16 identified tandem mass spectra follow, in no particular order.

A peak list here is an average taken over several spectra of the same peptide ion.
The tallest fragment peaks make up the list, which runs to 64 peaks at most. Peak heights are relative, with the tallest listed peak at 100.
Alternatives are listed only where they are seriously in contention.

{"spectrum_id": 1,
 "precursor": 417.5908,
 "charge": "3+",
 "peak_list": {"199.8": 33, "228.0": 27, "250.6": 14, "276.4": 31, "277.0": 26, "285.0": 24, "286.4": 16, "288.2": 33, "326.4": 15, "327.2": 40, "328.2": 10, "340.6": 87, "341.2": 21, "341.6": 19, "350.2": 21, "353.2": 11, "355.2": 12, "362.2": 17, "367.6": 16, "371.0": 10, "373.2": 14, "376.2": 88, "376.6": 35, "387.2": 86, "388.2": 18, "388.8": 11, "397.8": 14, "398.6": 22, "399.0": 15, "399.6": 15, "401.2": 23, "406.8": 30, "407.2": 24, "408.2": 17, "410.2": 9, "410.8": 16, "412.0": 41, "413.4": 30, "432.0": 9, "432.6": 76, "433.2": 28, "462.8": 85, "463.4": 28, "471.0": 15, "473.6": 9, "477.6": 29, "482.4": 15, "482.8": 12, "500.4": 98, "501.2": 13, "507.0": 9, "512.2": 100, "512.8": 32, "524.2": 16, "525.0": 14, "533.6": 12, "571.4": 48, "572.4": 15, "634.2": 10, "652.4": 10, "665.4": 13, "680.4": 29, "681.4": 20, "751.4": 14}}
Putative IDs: {"NLVPQQALVIR": 0.99}
Marked peaks: 512.2 [y9^2+], 500.4 [y4], 376.2 [b7^2+], 340.6 [b6^2+], 387.2 [y3], 462.8 [y8^2+], 432.6 [b8^2+], 571.4 [y5], 327.2 [b3], 288.2 [y2], 680.4 [b6], 407.2 [b4-NH3], 350.2 [y6^2+], 388.2 [y3 isotope], 286.4 [y5^2+], 482.4 [b9^2+ or y4-H2O], 572.4 [y5 isotope], 751.4 [b7], 501.2 [y4 isotope]

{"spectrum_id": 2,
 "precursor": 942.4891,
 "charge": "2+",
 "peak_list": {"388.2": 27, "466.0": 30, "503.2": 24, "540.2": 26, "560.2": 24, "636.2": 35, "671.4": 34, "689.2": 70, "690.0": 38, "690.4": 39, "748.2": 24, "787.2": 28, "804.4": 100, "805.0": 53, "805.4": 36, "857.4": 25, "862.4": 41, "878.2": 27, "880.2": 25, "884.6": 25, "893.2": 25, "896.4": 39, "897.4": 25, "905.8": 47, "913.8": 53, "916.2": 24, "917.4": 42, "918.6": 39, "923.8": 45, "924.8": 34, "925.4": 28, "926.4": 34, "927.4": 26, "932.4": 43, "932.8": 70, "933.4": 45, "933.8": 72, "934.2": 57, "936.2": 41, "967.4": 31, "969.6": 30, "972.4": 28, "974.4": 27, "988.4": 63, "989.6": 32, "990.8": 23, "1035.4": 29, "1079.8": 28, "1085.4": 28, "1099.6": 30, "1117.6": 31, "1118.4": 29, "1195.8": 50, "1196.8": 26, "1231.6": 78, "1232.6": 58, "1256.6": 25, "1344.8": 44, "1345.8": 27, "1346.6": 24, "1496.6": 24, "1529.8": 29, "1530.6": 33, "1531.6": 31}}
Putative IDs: {"IGAIGQINEALDEGDLQK": 0.99}
Marked peaks: 804.4 [y7], 1231.6 [y11], 933.8 [precursor-H2O^2+], 689.2 [y6], 988.4 [y9], 1232.6 [y11 isotope], 1195.8 [b12], 1344.8 [y12], 917.4 [y8], 896.4 [b9], 989.6 [y9 isotope], 967.4 [b10], 1117.6 [y10], 1099.6 [y10-H2O], 1529.8 [y14], 787.2 [y7-NH3], 1345.8 [y12 isotope], 388.2 [y3], 540.2 [b6], 1196.8 [b12 isotope], 897.4 [b9 isotope], 857.4 [y16^2+], 1496.6 [b15], 560.2 [y5], 503.2 [y4]

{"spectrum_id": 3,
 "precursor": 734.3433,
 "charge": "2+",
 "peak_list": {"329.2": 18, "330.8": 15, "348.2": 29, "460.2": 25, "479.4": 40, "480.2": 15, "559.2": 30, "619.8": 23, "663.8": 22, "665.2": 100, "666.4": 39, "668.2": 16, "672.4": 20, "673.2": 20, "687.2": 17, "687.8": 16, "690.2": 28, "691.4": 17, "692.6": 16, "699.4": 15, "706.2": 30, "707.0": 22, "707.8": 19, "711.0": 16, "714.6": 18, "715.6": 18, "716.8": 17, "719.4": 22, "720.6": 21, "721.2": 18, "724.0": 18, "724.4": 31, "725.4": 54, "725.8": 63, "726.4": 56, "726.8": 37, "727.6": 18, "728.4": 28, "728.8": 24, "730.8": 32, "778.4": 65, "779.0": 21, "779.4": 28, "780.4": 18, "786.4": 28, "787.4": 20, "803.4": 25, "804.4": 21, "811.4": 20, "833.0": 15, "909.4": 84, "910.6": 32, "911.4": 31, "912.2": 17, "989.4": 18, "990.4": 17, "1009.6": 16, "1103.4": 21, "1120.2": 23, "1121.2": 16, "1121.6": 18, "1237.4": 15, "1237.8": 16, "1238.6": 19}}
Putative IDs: {"MVNDVMIWMNSK": 0.99}
Marked peaks: 665.2 [y5], 909.4 [y7], 778.4 [y6], 725.8 [precursor-H2O^2+], 479.4 [y4], 910.6 [y7 isotope], 559.2 [b5], 348.2 [y3], 690.2 [b6], 786.4 [b7-NH3], 803.4 [b7], 460.2 [b4], 1103.4 [b9-NH3], 989.4 [b8], 480.2 [y4 isotope]

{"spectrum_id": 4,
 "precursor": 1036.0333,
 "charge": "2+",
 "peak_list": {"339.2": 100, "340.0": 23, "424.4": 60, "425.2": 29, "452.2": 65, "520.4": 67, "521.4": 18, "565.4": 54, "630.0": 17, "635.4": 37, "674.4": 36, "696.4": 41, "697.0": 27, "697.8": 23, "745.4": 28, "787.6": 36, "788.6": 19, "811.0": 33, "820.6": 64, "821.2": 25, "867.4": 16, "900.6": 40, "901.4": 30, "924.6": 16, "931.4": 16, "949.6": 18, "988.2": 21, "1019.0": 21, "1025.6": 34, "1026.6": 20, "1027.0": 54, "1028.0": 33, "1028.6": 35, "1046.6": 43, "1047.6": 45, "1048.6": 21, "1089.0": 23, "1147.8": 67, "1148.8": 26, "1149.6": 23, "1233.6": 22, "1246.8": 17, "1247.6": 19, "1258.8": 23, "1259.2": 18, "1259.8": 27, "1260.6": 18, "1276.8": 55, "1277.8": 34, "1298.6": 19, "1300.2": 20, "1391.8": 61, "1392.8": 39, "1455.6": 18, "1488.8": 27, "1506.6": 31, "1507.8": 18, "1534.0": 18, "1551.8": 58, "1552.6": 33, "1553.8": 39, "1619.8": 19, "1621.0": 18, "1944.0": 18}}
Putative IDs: {"Q(pyro)INIIDDETPEGKDFLLK": 0.99}
Marked peaks: 339.2 [b3], 520.4 [y4], 1147.8 [y10], 452.2 [b4], 820.6 [y7], 1391.8 [y12], 1551.8 [b14], 1276.8 [y11], 1027.0 [precursor-H2O^2+], 565.4 [b5], 1046.6 [y9], 696.4 [y12^2+], 1392.8 [y12 isotope], 635.4 [y5], 1025.6 [b9], 1277.8 [y11 isotope], 1488.8 [y13-H2O], 1259.8 [y11-NH3], 1148.8 [y10 isotope], 1258.8 [y11-H2O], 1233.6 [b11-H2O], 1026.6 [b9 isotope], 1619.8 [y14], 949.6 [y8], 521.4 [y4 isotope], 1621.0 [y14 isotope], 630.0 [y11-H2O^2+]

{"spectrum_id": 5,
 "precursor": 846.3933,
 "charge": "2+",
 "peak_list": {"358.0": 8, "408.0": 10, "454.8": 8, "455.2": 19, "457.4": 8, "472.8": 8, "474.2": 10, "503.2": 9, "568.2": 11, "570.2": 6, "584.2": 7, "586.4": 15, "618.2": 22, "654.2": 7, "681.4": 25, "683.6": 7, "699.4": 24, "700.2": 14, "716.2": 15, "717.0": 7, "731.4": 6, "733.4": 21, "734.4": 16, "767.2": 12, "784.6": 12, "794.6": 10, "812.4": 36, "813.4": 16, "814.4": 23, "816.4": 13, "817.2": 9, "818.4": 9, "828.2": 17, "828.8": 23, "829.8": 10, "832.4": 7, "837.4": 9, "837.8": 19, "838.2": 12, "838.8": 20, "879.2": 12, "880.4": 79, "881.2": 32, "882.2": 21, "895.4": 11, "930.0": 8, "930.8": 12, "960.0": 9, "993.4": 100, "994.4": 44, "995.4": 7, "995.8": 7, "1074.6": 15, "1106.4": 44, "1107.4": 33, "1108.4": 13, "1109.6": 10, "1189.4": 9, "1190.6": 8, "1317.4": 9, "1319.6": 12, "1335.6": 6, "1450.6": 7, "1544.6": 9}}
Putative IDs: {"LEDDILIM(ox)DDQNNK": 0.99}
Marked peaks: 993.4 [y8], 880.4 [y7], 1106.4 [y9], 994.4 [y8 isotope], 812.4 [b7], 1107.4 [y9 isotope], 681.4 [b6-H2O], 699.4 [b6], 618.2 [y5], 733.4 [y6], 455.2 [b4-H2O], 813.4 [b7 isotope], 586.4 [b5], 1074.6 [b9], 568.2 [b5-H2O], 794.6 [b7-H2O], 503.2 [y4], 837.4 [precursor-H2O^2+], 1189.4 [b10], 1190.6 [b10 isotope]

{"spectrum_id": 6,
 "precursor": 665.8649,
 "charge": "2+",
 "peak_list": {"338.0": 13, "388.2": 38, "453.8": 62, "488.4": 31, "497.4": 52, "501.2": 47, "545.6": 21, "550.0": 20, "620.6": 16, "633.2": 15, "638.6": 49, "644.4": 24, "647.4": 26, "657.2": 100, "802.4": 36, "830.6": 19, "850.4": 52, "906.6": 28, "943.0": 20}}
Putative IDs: {"E(pyro)LLSGPNHINVR": 0.90}
Marked peaks: 657.2 [precursor-H2O^2+], 453.8 [y8^2+], 497.4 [y9^2+], 638.6 [y5], 501.2 [y4], 388.2 [y3], 906.6 [y8], 830.6 [b8], 338.0 [b3]

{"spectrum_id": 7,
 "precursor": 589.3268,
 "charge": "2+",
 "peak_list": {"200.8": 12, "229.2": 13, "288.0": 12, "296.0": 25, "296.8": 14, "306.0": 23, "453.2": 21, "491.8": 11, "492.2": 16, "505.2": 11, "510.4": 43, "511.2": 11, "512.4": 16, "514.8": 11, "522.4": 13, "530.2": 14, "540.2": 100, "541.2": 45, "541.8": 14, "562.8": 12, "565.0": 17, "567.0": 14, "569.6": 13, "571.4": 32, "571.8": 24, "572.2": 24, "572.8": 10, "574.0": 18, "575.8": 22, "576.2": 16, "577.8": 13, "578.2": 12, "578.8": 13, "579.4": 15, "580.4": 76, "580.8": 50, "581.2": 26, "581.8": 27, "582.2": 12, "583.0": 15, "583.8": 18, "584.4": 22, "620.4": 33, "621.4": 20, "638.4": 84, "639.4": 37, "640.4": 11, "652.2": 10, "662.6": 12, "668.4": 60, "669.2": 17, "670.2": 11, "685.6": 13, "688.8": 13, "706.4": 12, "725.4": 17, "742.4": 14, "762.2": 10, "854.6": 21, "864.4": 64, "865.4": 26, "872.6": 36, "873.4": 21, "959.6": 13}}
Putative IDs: {"ISLPVQSFSSL": 0.99}
Marked peaks: 540.2 [y5], 638.4 [b6], 580.4 [precursor-H2O^2+], 864.4 [y8], 668.4 [y6], 541.2 [y5 isotope], 510.4 [b5], 639.4 [b6 isotope], 872.6 [b8], 620.4 [b6-H2O], 865.4 [y8 isotope], 306.0 [y3], 453.2 [y4], 873.4 [b8 isotope], 725.4 [b7], 959.6 [b9], 511.2 [b5 isotope]

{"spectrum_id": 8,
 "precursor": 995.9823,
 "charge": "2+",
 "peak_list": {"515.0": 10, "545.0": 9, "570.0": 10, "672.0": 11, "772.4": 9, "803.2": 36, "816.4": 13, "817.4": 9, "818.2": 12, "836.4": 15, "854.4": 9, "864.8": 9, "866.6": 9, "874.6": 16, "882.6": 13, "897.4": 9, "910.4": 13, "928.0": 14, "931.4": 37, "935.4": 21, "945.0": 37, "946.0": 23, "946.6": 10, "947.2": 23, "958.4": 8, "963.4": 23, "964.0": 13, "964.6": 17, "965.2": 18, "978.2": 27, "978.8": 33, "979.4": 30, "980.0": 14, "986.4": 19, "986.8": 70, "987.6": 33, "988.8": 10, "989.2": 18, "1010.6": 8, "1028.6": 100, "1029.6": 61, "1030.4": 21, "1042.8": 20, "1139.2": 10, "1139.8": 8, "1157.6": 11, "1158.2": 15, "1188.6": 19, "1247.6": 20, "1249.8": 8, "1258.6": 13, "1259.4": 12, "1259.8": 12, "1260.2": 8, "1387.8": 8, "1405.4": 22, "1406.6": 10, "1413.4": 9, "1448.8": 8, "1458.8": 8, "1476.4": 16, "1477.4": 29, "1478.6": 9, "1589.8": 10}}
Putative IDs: {"C(cam)IGAIAM(ox)TEPGAGSDLQGVK": 0.90}
Marked peaks: 1028.6 [y11], 986.8 [precursor-H2O^2+], 1029.6 [y11 isotope], 931.4 [y10], 803.2 [y8], 963.4 [b9], 1405.4 [y14], 935.4 [a9], 1188.6 [b12], 1476.4 [y15], 874.6 [y9], 1258.6 [y13], 816.4 [b8-H2O], 1259.4 [y13 isotope], 1157.6 [y12], 1406.6 [y14 isotope], 515.0 [b5 or y11^2+], 1589.8 [y16], 1387.8 [y14-H2O], 1010.6 [y11-H2O], 1458.8 [y15-H2O]

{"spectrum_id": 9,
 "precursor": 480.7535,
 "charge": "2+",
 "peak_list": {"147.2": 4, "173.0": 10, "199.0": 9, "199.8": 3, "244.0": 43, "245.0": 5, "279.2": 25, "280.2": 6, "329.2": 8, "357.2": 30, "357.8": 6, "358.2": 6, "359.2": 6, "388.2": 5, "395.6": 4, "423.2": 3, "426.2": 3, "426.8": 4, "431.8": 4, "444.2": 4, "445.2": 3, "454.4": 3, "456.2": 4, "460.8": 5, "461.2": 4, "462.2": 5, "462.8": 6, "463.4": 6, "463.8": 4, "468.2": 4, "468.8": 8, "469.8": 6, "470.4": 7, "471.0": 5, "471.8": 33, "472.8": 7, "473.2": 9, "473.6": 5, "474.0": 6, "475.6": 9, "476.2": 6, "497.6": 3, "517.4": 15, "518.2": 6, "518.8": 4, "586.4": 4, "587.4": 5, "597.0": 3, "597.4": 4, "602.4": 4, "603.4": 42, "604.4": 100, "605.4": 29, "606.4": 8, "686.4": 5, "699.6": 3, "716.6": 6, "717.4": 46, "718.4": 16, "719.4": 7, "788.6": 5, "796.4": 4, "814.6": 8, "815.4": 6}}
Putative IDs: {"DGALSELQK": 0.99}
Marked peaks: 604.4 [y5], 717.4 [y6], 244.0 [b3], 471.8 [precursor-H2O^2+], 357.2 [b4], 605.4 [y5 isotope], 718.4 [y6 isotope], 517.4 [y4], 173.0 [b2], 814.6 [b8], 788.6 [y7], 686.4 [b7], 388.2 [y3], 444.2 [b5], 796.4 [b8-H2O], 586.4 [y5-H2O], 147.2 [y1], 426.2 [b5-H2O]

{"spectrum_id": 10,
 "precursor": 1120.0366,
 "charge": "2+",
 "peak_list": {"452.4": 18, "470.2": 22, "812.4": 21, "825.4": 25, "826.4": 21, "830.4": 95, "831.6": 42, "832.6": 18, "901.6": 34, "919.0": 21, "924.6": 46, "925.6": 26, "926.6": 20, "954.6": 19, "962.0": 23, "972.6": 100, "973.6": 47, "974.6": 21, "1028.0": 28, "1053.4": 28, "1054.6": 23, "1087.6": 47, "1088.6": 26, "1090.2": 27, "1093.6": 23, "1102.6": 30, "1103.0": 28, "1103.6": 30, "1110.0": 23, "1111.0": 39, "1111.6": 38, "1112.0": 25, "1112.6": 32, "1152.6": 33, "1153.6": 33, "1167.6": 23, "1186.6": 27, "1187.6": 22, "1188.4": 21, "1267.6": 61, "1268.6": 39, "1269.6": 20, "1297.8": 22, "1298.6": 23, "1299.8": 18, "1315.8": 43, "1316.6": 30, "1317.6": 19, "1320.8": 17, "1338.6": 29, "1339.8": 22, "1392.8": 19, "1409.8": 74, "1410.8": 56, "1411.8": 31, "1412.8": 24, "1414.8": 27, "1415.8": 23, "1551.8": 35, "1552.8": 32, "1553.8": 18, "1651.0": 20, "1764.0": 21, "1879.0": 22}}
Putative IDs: {"GQMSGQVHVEVDAAPQEDLTK": 0.99}
Marked peaks: 972.6 [y9], 830.4 [y7], 1409.8 [b14], 1267.6 [b12], 1410.8 [b14 isotope], 973.6 [y9 isotope], 1087.6 [y10], 924.6 [b9], 1315.8 [y12], 831.6 [y7 isotope], 1111.0 [precursor-H2O^2+], 1268.6 [b12 isotope], 1551.8 [y14], 901.6 [y8], 1152.6 [b11], 1552.8 [y14 isotope], 1338.6 [b13], 1053.4 [b10], 1414.8 [y13], 1186.6 [y11], 1088.6 [y10 isotope], 925.6 [b9 isotope], 825.4 [b8], 1415.8 [y13 isotope], 1054.6 [b10 isotope], 962.0 [y18^2+], 1298.6 [y12-NH3], 1879.0 [b18], 1187.6 [y11 isotope], 812.4 [y7-H2O], 1764.0 [b17], 1651.0 [y15], 954.6 [y9-H2O], 1392.8 [b14-NH3], 1320.8 [b13-H2O]

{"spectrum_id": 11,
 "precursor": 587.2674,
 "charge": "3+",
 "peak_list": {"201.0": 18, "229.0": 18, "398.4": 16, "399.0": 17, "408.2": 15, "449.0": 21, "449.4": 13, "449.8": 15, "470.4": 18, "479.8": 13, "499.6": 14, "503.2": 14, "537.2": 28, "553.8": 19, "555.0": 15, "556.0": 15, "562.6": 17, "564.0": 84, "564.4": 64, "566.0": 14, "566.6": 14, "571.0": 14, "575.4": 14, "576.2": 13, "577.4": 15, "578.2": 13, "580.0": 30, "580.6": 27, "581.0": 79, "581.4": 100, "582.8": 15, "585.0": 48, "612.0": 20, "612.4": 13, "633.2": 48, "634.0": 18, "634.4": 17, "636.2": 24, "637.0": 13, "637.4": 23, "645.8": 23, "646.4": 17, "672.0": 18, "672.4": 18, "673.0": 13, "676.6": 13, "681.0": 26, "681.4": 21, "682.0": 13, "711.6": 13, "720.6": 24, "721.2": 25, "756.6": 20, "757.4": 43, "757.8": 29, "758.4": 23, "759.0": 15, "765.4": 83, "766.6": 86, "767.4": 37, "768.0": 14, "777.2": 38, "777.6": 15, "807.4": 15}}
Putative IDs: {"DIGLAYTETC(cam)VEC(cam)TK": 0.99}
Marked peaks: 581.4 [precursor-H2O^3+], 766.6 [y13^2+], 564.0 [y9^2+], 633.2 [b6], 537.2 [y4], 636.2 [y5], 645.8 [y10^2+], 681.4 [y11^2+], 201.0 [a2], 229.0 [b2], 562.6 [b10^2+], 408.2 [y3], 807.4 [b14^2+], 449.4 [y7^2+], 612.4 [b11^2+]

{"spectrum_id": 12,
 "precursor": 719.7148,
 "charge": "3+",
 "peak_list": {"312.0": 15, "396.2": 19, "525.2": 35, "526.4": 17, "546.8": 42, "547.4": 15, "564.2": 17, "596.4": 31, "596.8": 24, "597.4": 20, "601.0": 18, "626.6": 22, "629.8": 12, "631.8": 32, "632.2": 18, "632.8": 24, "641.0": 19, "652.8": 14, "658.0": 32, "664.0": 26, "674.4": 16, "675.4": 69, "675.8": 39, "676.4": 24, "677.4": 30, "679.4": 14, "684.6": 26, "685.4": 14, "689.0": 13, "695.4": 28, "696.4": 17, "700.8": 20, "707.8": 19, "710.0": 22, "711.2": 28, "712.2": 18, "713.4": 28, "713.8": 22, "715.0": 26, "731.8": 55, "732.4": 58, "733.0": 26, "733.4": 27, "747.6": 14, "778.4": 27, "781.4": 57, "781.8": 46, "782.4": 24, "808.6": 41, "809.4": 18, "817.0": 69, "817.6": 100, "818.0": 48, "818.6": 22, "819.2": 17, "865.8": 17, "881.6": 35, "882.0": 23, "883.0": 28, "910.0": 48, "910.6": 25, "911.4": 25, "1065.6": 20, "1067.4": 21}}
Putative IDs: {"E(pyro)GGLGEAVLSAVGEEPGIVVHR": 0.90}
Marked peaks: 817.0 [y16^2+], 675.4 [y13^2+], 732.4 [y14^2+], 781.4 [y15^2+], 910.0 [y18^2+], 808.6 [b9], 881.6 [y17^2+], 525.2 [b6], 631.8 [y12^2+], 695.4 [b8], 664.0 [y20^3+], 596.8 [y11^2+], 626.6 [b14^2+], 1065.6 [b12], 396.2 [b5], 809.4 [b9 isotope]

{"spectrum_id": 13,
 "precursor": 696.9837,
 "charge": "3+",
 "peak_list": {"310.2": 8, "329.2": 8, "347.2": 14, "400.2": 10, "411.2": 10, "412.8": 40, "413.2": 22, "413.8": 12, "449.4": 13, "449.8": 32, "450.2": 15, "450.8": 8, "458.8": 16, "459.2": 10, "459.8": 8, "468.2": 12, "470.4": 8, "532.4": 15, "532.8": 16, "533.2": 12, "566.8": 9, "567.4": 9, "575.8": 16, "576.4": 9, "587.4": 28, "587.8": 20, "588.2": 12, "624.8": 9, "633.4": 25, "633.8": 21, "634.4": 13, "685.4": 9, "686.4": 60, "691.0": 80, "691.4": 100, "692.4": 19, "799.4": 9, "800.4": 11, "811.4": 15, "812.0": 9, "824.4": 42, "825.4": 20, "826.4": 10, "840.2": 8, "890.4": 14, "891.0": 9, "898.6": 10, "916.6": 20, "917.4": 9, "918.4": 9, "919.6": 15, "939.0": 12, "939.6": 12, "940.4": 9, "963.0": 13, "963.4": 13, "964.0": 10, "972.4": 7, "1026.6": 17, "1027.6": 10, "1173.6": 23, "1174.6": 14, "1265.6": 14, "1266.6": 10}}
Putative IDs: {"C(cam)SVPATNSVFSDPC(cam)VGTYK": 0.99}
Marked peaks: 691.4 [precursor-H2O^3+], 824.4 [y7], 412.8 [y7^2+], 449.8 [b9-H2O^2+], 587.4 [y10^2+], 633.4 [b12^2+], 1173.6 [y10], 825.4 [y7 isotope], 916.6 [b9], 1026.6 [y9], 458.8 [b9^2+], 575.8 [b11^2+], 811.4 [b15^2+], 532.4 [b10^2+], 1265.6 [b12], 347.2 [b3], 1174.6 [y10 isotope], 890.4 [b17^2+], 963.0 [b18-H2O^2+], 468.2 [y4], 939.6 [y8], 800.4 [b8-NH3], 1027.6 [y9 isotope], 411.2 [y3], 1266.6 [b12 isotope], 799.4 [b8-H2O], 566.8 [b11-H2O^2+], 917.4 [b9 isotope], 567.4 [y5], 940.4 [y8 isotope], 470.4 [y8^2+], 329.2 [b3-H2O], 310.2 [y2], 840.2 [b16^2+], 972.4 [b18^2+]

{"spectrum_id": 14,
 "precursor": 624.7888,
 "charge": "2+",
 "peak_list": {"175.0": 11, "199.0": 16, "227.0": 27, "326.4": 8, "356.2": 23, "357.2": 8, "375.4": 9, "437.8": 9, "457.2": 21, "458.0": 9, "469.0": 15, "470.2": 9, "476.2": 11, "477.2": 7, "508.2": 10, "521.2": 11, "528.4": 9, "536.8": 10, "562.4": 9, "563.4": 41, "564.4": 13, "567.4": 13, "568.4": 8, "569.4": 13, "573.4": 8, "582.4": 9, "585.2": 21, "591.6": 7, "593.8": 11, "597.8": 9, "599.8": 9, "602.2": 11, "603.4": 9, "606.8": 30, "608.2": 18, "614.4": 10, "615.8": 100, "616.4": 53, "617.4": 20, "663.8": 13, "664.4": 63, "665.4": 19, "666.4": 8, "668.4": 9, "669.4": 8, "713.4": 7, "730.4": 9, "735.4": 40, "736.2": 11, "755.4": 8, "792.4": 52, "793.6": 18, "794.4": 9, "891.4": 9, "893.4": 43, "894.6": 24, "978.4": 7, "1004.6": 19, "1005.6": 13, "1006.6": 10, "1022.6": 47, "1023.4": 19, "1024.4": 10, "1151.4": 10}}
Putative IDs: {"PEETGATSTAER": 0.99}
Marked peaks: 615.8 [precursor-H2O^2+], 664.4 [y6], 792.4 [y8], 1022.6 [y10], 893.4 [y9], 563.4 [y5], 735.4 [y7], 227.0 [b2], 894.6 [y9 isotope], 356.2 [b3], 585.2 [b6], 457.2 [b4], 1023.4 [y10 isotope], 665.4 [y6 isotope], 793.6 [y8 isotope], 199.0 [a2], 564.4 [y5 isotope], 567.4 [b6-H2O or y11-H2O^2+], 476.2 [y4], 175.0 [y1], 1151.4 [y11], 375.4 [y3], 668.4 [b7-H2O], 755.4 [b8-H2O]

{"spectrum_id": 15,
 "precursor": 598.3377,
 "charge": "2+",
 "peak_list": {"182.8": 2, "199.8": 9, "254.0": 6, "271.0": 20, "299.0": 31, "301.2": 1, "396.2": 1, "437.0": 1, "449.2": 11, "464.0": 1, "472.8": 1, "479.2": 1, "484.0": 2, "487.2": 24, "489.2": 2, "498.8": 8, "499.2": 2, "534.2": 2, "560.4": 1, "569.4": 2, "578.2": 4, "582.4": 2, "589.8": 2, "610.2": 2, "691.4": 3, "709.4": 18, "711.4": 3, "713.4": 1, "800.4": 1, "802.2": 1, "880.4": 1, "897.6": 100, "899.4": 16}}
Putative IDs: {"GAAVPSLLPNEK": 0.99}
Marked peaks: 897.6 [y8], 299.0 [b4], 487.2 [y4], 271.0 [a4], 709.4 [b8], 449.2 [y8^2+], 199.8 [b3], 498.8 [y9^2+], 578.2 [b7-H2O], 691.4 [b8-H2O]

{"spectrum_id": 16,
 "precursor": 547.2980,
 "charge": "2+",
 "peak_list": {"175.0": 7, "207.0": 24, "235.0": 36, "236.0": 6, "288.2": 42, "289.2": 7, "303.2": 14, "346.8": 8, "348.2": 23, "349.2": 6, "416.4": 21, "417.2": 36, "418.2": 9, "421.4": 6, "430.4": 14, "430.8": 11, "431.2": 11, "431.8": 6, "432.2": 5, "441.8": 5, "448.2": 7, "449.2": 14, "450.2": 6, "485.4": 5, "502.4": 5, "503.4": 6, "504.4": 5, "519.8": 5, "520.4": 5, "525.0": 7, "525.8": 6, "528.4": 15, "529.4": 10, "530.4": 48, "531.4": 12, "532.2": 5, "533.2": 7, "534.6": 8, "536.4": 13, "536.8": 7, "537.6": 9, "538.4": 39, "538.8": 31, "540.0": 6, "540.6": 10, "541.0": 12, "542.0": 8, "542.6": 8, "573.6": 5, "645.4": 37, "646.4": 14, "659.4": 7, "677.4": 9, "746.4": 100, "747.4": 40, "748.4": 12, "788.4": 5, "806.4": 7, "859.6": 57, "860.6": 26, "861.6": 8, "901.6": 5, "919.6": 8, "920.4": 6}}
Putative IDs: {"AYITVEELR": 0.99}
Marked peaks: 746.4 [y6], 859.6 [y7], 288.2 [y2], 747.4 [y6 isotope], 538.4 [precursor-H2O^2+], 645.4 [y5], 235.0 [b2], 417.2 [y3], 860.6 [y7 isotope], 207.0 [a2], 348.2 [b3], 449.2 [b4], 430.4 [y7^2+], 646.4 [y5 isotope], 418.2 [y3 isotope], 677.4 [b6], 919.6 [b8], 659.4 [b6-H2O], 806.4 [b7], 175.0 [y1], 920.4 [b8 isotope], 450.2 [b4 isotope], 788.4 [b7-H2O], 901.6 [b8-H2O]

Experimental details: The sample was obtained from Danio rerio. Precursor fragmentation: CID. MS2 resolution: low (0.5 m/z tolerance).